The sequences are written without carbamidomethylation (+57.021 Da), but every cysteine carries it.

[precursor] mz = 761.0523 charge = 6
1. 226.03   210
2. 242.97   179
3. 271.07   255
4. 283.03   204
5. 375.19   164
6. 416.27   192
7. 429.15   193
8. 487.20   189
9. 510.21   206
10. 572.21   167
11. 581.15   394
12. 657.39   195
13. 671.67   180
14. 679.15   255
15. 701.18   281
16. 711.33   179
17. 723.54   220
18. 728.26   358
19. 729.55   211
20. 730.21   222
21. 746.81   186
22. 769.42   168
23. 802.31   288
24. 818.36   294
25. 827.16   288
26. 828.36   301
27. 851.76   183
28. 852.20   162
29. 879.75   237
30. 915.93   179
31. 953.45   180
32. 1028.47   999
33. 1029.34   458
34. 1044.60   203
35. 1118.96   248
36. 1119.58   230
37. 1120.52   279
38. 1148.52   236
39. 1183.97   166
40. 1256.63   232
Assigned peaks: y(6) at 818.36 | y(8) at 1028.47 | y(13)++ at 802.31 | y(15)++ at 915.93 | y(18)++ at 1118.96 | y(19)++ at 1183.97 | b(4) at 510.21 | b(5) at 581.15 | b(6) at 728.26 | a(9) at 953.45 | y(20)+++ or b(7) at 827.16 | y(8) isotope at 1029.34
Suggested sequence: (carb)-LHTDAFVPGQPFELQFLVLENEYQVFVNSKPICQFAHR (confidence 40%) or another sequence or form (confidence 60%)
Observed mass: 4560.270 Da

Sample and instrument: Peptides were produced with trypsin as the protease. The technique used to fragment the peptides was HCD. Fragment masses are of low resolution, good to about 0.5 m/z.